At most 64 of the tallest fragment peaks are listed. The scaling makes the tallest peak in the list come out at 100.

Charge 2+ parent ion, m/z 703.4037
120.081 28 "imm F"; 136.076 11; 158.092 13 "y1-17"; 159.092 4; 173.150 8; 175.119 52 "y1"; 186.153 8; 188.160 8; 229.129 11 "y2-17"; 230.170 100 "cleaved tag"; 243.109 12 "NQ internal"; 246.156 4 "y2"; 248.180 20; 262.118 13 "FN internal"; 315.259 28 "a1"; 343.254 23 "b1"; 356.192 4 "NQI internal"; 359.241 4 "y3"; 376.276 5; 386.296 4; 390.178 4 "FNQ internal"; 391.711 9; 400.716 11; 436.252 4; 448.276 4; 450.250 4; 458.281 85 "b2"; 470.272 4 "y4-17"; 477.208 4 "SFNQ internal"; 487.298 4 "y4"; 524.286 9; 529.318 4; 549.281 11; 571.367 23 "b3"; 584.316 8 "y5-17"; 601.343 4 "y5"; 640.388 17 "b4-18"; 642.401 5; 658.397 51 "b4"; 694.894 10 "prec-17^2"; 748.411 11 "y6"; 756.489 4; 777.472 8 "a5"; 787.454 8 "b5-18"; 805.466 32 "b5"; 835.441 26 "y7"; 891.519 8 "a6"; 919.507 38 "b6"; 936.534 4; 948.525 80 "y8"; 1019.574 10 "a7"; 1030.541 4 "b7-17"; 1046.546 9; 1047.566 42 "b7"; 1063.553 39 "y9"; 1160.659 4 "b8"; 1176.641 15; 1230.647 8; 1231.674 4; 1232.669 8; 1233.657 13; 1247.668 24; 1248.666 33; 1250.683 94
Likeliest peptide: (tmt)-LDLSFNQIAR (secure, 99%)
Mods: a TMT 6/10/11-plex tag on the N-terminus | Molecular formula: C60[13C]4H105N16[15N]O18 | Calculated monoisotopic mass: 1404.7928 Da | Intensity explained: 70% | Bonds covered: 9 of 9 | Source protein: Lumican (LUM, P51884) | Protein positions: 189-198 | Stretches of unproven order: none

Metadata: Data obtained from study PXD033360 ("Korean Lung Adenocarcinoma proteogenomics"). The origin of the sample is Homo sapiens. The proteins had been digested by trypsin. Instrument used: Q Exactive. Fragmentation used: HCD.